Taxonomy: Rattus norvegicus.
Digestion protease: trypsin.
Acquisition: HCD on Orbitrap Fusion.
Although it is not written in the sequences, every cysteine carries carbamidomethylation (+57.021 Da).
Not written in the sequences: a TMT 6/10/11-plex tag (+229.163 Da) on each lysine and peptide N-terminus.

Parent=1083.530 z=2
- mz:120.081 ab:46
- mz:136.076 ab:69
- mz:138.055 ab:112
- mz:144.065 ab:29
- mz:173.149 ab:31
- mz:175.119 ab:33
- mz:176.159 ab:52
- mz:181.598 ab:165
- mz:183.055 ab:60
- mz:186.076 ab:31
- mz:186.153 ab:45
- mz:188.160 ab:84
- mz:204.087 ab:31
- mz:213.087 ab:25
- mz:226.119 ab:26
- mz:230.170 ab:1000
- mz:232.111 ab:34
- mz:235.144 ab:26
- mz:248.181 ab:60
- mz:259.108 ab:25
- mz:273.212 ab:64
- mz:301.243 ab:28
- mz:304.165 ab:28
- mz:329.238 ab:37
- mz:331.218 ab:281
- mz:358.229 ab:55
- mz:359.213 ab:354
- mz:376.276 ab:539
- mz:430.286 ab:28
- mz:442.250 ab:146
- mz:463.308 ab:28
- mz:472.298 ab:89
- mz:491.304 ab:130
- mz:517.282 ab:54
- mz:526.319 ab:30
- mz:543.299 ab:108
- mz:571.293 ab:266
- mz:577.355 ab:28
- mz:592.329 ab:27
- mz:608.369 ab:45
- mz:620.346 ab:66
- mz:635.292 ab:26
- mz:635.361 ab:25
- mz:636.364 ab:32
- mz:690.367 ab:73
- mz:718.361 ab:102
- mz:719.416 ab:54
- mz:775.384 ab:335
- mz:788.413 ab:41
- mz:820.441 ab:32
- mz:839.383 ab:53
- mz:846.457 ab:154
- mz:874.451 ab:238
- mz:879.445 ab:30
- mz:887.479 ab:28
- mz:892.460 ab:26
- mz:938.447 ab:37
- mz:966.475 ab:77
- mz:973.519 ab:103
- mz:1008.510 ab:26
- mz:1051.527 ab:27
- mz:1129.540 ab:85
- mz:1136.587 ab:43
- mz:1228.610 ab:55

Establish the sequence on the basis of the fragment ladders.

The precursor, m/z 1083.530 with charge state 2+, has neutral mass 2165.045 Da.

y series from the C-terminal end, starting value H2O + H+ (19.018):
y1 376.276: +357.258 = K(+229.16)
y2 491.304: +115.028 = D
y3 620.346: +129.042 = E
y4 719.416: +99.070 = V
y5 879.445: +160.029 = C(+57.02)
y6 966.475: +87.030 = S
y7 1129.540: +163.065 = Y
y8 1228.610: +99.070 = V
The whole peptide (MH+) lies 937.44 above the last y ion, matching a stretch of undetermined residues

With a proton (1.007) as the starting point, the b ladder from the N-terminus reads:
b1 359.213: +358.206 = E with the terminal +229.16
b3 635.292: +276.079 = perhaps E + M(+15.99) (order unknown)
b5 839.383: +204.091 = perhaps F + G (order unknown)
b6 938.447: +99.064 = V

Putting the steps together: E(276.079 Da)(204.091 Da)VVYSCVEDK. This is not a full sequence.

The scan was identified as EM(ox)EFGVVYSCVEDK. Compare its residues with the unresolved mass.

276.079 = M(ox)E (calculated 276.078)
204.091 = FG (calculated 204.090)
The whole peptide comes to 2165.043 Da, against 2165.045 measured.

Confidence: almost certain
Fragment matches: 120.081 imm F | 136.076 imm Y | 230.170 intact tag | 304.165 FGV internal | 331.218 a1 | 359.213 b1 | 376.276 y1 | 442.250 b2-CH4SO | 491.304 y2 | 571.293 b3-CH4SO | 620.346 y3 | 635.292 b3 | 718.361 b4-CH4SO | 719.416 y4 | 775.384 b5-CH4SO | 839.383 b5 | 874.451 b6-CH4SO | 879.445 y5 | 938.447 b6 | 966.475 y6 | 973.519 b7-CH4SO | 1051.527 prec-CH4SO^2 | 1129.540 y7 | 1136.587 b8-CH4SO | 1228.610 y8